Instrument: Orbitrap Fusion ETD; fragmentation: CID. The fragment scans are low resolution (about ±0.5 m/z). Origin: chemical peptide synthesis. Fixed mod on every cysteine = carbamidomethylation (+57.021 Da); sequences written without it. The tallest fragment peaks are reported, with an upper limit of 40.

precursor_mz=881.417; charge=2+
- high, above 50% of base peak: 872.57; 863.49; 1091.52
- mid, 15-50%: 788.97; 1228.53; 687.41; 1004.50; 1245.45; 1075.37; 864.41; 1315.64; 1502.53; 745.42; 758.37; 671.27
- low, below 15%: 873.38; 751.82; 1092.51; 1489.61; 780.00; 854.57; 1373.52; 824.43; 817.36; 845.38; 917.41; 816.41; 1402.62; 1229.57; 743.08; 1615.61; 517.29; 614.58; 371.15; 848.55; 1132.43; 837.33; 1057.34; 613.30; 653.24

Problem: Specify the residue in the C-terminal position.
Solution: The residue is lysine (K).

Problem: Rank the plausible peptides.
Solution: NASSSSHSSTEGLQELK (near certain)

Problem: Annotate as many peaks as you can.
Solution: 872.57 -> precursor-H2O²⁺, 1091.52 -> y10, 788.97 -> y15²⁺, 1228.53 -> y11, 687.41 -> y6, 1004.50 -> y9, 1245.45 -> b13, 1075.37 -> b11, 1315.64 -> y12, 1502.53 -> b15, 745.42 -> y14²⁺, 758.37 -> b8, 671.27 -> b7, 751.82 -> b15²⁺, 1092.51 -> y10 13C, 1489.61 -> y14, 780.00 -> y15-H2O²⁺, 1373.52 -> b14, 824.43 -> y16²⁺, 845.38 -> b9, 917.41 -> y8, 816.41 -> y7, 1402.62 -> y13, 1229.57 -> y11 13C, 1615.61 -> b16, 517.29 -> y4, 371.15 -> y3-H2O, 1132.43 -> b12, 1057.34 -> b11-H2O, 613.30 -> y5-NH3, 653.24 -> b7-H2O